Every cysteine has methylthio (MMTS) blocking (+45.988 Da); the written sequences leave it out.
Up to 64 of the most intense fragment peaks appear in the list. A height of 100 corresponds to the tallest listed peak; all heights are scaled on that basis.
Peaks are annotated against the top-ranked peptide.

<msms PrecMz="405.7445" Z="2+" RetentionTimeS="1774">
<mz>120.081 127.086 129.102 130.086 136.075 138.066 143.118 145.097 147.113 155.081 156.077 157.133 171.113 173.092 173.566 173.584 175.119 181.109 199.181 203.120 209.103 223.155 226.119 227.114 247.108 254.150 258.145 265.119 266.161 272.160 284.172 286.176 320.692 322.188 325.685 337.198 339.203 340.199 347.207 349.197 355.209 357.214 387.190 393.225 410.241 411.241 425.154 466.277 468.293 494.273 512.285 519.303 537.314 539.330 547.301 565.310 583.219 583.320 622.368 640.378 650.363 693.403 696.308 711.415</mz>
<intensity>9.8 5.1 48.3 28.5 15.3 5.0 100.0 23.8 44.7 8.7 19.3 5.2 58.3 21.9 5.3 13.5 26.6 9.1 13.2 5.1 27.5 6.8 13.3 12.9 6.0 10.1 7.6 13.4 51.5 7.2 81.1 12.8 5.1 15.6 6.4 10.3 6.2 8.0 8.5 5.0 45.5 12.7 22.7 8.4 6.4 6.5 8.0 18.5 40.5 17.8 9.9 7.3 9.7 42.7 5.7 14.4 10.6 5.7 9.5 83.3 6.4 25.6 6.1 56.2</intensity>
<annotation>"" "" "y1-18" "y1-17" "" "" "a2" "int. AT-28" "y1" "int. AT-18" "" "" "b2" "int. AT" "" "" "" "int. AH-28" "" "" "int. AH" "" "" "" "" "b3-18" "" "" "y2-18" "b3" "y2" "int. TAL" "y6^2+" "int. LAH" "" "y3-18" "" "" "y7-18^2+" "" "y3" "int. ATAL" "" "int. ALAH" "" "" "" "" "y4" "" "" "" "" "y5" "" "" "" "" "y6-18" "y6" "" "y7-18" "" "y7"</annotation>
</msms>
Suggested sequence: VATALAHK [99%]
Calculated mass: 809.4759 Da
Mass error: -1.8 ppm
Matched intensity: 71%
Cleavages seen: 7 of 7
Residues the ladder does not order: none

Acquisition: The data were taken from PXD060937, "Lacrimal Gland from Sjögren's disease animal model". Sampled organism(s): Mus musculus. Experimental condition: material: lacrimal gland; strain: BALB/c; health: healthy control; time: 38 weeks of age; extract: urea lysate, S-Trap tryptic digest. The peptides result from digestion with trypsin. Fragmentation: HCD; instrument: Orbitrap Fusion ETD.